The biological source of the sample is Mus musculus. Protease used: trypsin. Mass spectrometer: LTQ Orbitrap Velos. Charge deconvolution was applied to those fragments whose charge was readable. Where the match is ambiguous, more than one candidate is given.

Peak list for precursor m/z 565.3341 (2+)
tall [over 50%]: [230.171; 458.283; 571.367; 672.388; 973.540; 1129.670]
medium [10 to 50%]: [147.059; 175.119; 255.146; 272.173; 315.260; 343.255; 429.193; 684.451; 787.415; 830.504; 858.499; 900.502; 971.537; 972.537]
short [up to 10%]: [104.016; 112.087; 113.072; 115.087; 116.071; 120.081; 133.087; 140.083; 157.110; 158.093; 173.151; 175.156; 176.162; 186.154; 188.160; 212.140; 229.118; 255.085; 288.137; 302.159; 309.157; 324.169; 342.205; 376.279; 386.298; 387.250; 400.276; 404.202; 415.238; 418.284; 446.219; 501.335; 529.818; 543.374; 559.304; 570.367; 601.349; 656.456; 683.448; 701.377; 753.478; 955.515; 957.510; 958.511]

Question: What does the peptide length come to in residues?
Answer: A total of 7 residues.

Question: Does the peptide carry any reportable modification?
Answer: Yes, this peptide has a TMT 6/10/11-plex tag on the N-terminus and propionamide on C5.

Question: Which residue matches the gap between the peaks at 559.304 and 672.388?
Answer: The peaks are 113.084 apart, matching leucine or isoleucine (L/I) with residue mass 113.084.

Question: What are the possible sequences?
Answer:
* (+229.16)-LDLLC(+71.04)PR, very high, 98%

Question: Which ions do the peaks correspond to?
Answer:
112.087	imm. R-17
157.110	y1-18
158.093	y1-17
175.119	y1
229.118	int(DL)
230.171	cleaved tag
255.146	y2-17
272.173	y2
288.137	int(LC(+71.04))
315.260	a1
342.205	int(DLL)
343.255	b1
429.193	y3-17
446.219	y3
458.283	b2
543.374	a3
559.304	y4
571.367	b3
656.456	a4
672.388	y5
684.451	b4
787.415	y6
830.504	a5
858.499	b5
1129.670	p

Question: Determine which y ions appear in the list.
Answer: y1, y2, y3, y4, y5 and y6.